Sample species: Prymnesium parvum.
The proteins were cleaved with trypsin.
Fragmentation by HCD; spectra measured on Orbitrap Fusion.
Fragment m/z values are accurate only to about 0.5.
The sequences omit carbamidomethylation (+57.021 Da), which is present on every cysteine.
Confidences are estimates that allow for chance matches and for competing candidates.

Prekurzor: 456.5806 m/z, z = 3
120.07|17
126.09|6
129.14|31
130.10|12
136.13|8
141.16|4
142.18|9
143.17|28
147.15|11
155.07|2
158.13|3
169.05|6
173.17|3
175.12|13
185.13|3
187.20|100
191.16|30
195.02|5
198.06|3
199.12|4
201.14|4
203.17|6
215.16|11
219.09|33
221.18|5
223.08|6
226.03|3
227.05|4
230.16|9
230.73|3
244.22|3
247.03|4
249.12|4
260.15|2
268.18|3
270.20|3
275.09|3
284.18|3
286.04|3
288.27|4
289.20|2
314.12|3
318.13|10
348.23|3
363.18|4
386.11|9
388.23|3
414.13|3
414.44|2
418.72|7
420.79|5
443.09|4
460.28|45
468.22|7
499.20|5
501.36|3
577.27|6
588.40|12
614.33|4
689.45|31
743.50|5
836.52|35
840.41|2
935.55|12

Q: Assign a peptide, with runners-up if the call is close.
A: TLSMVFTKPSTR
How sure: 99%

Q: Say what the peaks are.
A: 175.12 [y1]; 363.18 [y3]; 460.28 [y4]; 588.40 [y5]; 689.45 [y6]; 836.52 [y7]; 418.72 [y7^2+]; 935.55 [y8]; 215.16 [b2]; 158.13 [y1-NH3]; 284.18 [b3-H2O]; 187.20 [a2]; 120.07 [imm F]

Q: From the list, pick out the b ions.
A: b2.